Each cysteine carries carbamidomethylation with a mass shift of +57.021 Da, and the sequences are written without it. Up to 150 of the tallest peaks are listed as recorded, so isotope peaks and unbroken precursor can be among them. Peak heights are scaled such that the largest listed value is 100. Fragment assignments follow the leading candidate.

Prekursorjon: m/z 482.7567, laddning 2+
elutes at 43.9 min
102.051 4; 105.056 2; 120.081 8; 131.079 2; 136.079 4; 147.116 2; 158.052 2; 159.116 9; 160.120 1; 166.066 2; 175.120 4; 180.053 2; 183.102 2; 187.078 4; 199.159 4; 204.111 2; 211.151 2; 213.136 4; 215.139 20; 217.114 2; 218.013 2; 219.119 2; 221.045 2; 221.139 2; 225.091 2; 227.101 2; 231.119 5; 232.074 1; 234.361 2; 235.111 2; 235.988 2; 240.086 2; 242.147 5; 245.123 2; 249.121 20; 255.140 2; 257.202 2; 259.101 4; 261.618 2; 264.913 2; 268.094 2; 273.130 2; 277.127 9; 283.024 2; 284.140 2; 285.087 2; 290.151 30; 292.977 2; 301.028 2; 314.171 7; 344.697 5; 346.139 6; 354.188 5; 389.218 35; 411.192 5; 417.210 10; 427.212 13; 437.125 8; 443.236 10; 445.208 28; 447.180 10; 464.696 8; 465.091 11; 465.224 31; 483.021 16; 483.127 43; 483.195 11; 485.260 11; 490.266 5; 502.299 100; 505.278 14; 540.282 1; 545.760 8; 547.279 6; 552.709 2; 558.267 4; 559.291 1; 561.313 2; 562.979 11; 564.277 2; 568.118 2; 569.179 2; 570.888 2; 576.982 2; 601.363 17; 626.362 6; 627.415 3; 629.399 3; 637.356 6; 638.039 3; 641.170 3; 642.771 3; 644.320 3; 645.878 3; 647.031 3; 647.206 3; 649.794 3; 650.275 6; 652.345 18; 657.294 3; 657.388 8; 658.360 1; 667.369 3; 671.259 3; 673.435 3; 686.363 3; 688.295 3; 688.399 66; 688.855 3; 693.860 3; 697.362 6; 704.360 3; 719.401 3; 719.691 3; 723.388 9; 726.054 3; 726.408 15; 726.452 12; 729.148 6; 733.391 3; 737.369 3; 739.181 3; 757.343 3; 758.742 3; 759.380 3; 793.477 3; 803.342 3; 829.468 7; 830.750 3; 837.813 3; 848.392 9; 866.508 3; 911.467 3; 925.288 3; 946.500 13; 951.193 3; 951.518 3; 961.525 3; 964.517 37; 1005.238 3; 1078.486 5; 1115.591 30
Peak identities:
ion	m/z
F immonium	120.081
y1	175.120
a2	249.121
y2	290.151
y6^2+	344.697
b3-H2O	346.139
y3	389.218
b4-H2O	445.208
y4	502.299
y5	601.363
y6	688.399
prec	964.517
Leading candidate: EFSVLVDR, 99%
Mods: none; Elemental formula: C43H69N11O14; Calculated mass: 963.5025 Da; Backbone bonds with an ion: 6 of 7; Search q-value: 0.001; Order not shown by the fragments: E1-F2

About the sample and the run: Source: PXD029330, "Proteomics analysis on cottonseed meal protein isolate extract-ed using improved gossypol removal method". Derived from Gossypium hirsutum. Experimental condition: material: cottonseed meal protein isolate; treatment: gossypol removal (phosphoric acid in ethanol). Protein digestion was performed with trypsin. Spectra from TripleTOF 6600.